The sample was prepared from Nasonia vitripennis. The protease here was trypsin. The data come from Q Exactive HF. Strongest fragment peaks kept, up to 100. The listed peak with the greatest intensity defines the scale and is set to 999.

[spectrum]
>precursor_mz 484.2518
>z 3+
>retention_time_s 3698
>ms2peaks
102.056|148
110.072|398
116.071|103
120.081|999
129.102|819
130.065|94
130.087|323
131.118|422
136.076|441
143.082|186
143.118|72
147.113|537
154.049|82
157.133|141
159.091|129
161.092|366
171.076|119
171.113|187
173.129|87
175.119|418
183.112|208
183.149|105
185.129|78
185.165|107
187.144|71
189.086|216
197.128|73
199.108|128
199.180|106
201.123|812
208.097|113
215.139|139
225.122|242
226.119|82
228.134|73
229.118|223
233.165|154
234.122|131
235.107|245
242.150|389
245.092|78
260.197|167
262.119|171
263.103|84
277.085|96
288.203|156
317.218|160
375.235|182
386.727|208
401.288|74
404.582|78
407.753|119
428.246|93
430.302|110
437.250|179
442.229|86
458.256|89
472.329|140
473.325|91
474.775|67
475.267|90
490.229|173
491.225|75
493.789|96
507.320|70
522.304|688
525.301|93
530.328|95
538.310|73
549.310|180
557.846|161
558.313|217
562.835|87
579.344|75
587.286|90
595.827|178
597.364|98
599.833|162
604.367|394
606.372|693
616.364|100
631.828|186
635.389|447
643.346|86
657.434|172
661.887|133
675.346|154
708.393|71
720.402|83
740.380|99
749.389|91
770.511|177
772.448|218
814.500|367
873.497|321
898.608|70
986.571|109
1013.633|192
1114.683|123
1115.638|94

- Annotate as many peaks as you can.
  175.119: y1; 288.203: y2; 375.235: y3; 522.304: y4; 635.389: y5; 772.448: y6; 386.727: y6 2+; 873.497: y7; 437.250: y7 2+; 986.571: y8; 493.789: y8 2+; 558.313: y9 2+; 631.828: y10 2+; 675.346: y11 2+; 189.086: b2; 428.246: y7-H2O 2+; 549.310: y9-H2O 2+; 599.833: y10-CH4SO 2+; 643.346: y11-CH4SO 2+; 171.076: b2-H2O; 161.092: a2; 102.056: imm E; 110.072: imm H; 120.081: imm F

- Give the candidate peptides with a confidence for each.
  1. TSM[Oxidation]ELTHIFSLR - 0.99
Another precursor seems to contribute: IQPTDKINILGLK [z=3] - 147.113: y1; 242.150: b2; 260.197: y2; 317.218: y3; 430.302: y4; 770.511: y7; 898.608: y8; 1013.633: y9; 1114.683: y10